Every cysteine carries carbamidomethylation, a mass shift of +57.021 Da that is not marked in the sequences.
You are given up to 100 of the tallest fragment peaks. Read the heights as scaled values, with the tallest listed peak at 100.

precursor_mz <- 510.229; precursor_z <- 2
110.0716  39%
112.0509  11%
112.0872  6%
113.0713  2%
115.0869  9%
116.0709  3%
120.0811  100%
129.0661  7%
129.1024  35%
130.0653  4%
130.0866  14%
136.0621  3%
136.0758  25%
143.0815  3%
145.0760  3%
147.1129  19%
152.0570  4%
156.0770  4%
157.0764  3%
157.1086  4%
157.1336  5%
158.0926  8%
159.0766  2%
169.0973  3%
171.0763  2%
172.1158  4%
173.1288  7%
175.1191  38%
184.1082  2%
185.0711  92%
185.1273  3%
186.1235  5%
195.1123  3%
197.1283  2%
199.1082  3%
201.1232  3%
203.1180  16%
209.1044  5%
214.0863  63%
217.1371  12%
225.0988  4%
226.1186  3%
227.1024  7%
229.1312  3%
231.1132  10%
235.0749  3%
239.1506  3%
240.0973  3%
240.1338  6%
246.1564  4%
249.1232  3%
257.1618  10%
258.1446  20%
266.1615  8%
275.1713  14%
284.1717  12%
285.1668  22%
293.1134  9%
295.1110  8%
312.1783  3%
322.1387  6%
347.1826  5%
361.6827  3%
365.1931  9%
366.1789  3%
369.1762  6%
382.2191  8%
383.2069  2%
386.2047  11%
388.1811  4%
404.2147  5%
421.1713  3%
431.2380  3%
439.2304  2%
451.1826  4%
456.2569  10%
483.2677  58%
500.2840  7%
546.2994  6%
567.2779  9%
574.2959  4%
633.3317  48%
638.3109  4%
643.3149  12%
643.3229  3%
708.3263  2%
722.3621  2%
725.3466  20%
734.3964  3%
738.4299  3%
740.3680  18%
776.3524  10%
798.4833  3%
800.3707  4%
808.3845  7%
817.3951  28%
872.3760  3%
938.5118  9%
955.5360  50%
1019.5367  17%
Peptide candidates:
1) FM[Oxidation]SAYEQK | 0.99
PTMs: oxidation on M2
Molecular formula: C45H66N10O15S
Matched intensity: 29%
Cleavages seen: 7 of 7
Residues whose order the peaks leave open: none
Assignments:
y1	147.11
y2	275.17
y3	404.21
y4	567.28
y5	638.31
y6	725.35
y7	872.38
b2	295.11
y1-H2O	129.10
y1-NH3	130.09
y2-H2O	257.16
y2-NH3	258.14
y3-H2O	386.20
y6-NH3	708.33
y7-CH4SO	808.38
b2-CH4SO	231.11
SAY internal	322.14
YEQ internal	421.17
SAYE internal	451.18
immonium F	120.08
immonium Y	136.08

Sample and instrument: Species in the dataset: Spodoptera frugiperda and Trichoplusia ni. The proteins were cleaved with trypsin. These are deconvoluted peaks, so an ion of higher charge, the precursor included, can appear at its 1+ m/z.